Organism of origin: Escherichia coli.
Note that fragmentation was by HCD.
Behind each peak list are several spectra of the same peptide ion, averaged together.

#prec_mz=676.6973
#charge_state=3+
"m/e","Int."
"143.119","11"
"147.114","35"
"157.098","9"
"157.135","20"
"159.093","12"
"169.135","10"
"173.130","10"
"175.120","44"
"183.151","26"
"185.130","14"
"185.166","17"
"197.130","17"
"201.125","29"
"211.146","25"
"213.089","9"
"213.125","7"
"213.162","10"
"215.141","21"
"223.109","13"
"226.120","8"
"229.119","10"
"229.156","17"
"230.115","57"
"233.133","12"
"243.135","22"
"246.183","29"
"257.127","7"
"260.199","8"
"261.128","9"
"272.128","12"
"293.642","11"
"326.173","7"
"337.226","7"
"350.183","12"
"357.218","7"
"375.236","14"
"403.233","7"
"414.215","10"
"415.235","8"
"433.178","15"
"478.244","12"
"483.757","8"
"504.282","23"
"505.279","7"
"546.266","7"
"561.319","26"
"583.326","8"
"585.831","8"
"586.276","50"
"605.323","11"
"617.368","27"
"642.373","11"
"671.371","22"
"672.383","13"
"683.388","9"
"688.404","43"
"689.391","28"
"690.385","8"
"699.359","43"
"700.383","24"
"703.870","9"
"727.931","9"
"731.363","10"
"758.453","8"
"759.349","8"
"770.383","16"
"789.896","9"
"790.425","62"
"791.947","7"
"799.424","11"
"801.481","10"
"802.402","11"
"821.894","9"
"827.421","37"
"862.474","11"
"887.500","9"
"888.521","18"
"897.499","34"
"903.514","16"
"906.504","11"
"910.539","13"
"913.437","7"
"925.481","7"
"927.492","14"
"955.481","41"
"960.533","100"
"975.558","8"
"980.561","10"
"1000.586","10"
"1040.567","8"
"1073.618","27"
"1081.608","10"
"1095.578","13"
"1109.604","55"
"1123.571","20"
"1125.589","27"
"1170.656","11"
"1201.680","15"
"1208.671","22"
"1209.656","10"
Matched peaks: y1 +R (175.12); y3 +SL (375.24); y4 +W (561.32); y6 +TQ (790.43); y7 +I (903.51); y8 +G (960.53); y9 +L (1073.62); y10 +Q (1201.68); b4 (586.28); b4++ (293.64); b5 +L (699.36); b5++ (350.18); b6 +Q (827.42); b6++ (414.22); b7 +Q (955.48); b7++ (478.24); b9 +LG (1125.59); b15++ (927.49); y5-H2O (671.37); a6 (799.42); W immonium (159.09); y5-H2O iso1 (672.38)
Putative peptide: RDWQLQQLGITQWSLR - 99%
Calculated mass: 2027.0701 Da | Matched intensity: 35% | Bond coverage: 10 of 15 | Order taken from the database: R1-Q4, T11-Q12, S14-L15